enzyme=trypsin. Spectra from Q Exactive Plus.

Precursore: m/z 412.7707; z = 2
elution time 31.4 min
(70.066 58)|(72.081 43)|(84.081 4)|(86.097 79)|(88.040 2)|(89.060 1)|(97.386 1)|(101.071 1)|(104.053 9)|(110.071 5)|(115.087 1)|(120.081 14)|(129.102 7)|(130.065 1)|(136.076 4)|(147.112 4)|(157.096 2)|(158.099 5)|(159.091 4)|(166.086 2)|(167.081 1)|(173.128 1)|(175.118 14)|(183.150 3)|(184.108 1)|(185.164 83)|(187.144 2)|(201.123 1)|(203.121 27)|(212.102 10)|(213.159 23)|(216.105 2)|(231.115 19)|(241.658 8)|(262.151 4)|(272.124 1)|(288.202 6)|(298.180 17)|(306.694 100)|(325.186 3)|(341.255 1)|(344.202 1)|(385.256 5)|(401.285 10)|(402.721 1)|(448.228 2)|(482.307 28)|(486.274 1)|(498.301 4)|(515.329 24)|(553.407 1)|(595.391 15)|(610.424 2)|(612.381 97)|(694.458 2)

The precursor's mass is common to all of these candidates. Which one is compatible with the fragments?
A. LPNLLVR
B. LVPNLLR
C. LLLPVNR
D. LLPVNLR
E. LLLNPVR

Candidate B: LVPNLLR. Matched b and y ions stand at 2 for A, 7 for B, 1 for C, 2 for D and 1 for E.

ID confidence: confident, 98%
Peak labels: 306.694 is y5 2+, 612.381 is y5, 185.164 is a2, 86.097 is imm. L/I, 70.066 is imm. P, 72.081 is imm. V, 515.329 is y4, 213.159 is b2, 298.180 is y5-NH3 2+, 175.118 is y1, 401.285 is y3, 212.102 is int. PN, 288.202 is y2, 498.301 is y4-NH3, 325.186 is int. PNL, 184.108 is int. PN-CO